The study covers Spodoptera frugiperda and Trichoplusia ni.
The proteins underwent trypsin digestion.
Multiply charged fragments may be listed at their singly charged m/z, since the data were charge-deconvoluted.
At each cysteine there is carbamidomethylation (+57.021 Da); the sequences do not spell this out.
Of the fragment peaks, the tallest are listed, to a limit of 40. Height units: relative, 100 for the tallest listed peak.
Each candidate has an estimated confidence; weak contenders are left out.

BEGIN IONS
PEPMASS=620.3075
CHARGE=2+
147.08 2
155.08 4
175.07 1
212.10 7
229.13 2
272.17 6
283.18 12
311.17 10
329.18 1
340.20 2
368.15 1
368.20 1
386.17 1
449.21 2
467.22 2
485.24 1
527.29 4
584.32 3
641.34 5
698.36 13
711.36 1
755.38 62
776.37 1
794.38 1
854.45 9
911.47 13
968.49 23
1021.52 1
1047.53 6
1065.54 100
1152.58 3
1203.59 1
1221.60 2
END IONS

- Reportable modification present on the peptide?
  No, there is none to report.

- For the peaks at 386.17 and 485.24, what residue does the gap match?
  gap=99.07; residue=valine (V); residue mass=99.07

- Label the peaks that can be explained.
  272.17: y2
527.29: y5
584.32: y6
641.34: y7
698.36: y8
755.38: y9
854.45: y10
911.47: y11
968.49: y12
1065.54: y13
1152.58: y14
175.07: b2
386.17: b5
485.24: b6
1047.53: y13-H2O
467.22: b6-H2O
147.08: a2
155.08: PG internal
212.10: PGG internal
311.17: PGGV internal

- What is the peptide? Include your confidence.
    SSPGGVGGGGPGTPR - confident